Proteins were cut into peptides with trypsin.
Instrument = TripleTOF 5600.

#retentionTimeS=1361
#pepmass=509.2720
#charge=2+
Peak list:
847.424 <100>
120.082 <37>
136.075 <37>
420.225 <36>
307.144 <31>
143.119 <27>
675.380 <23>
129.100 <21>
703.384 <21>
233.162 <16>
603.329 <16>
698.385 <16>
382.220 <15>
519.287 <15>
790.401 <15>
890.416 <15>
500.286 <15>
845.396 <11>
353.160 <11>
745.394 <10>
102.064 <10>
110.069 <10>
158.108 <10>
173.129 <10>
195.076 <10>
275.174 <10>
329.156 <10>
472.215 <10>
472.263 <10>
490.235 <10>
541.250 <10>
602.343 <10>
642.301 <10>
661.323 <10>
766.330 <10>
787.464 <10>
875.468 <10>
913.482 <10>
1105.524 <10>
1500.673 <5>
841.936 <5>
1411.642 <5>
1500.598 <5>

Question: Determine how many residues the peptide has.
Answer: It contains 10 residues.

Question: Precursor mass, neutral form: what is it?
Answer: M = (m/z − 1.00728) × 2 = 1016.529 Da.

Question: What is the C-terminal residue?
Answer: Lysine, symbol K.

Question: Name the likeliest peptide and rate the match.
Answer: {"AVGDGVVLC(+57.02)K": "99%"}

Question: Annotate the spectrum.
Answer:
y2	307.14
y3	420.23
y4	519.29
y6	675.38
y7	790.40
y8	847.42
y1-H2O	129.10
a2	143.12

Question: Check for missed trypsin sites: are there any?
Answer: It has none.

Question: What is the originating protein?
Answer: Plastin-3 (A0A8C2BC85), residues 177 to 186 (not unique: other genes encoding it, 23).

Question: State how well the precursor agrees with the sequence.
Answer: m/z (calc) = 509.2735; error = -3.0 ppm.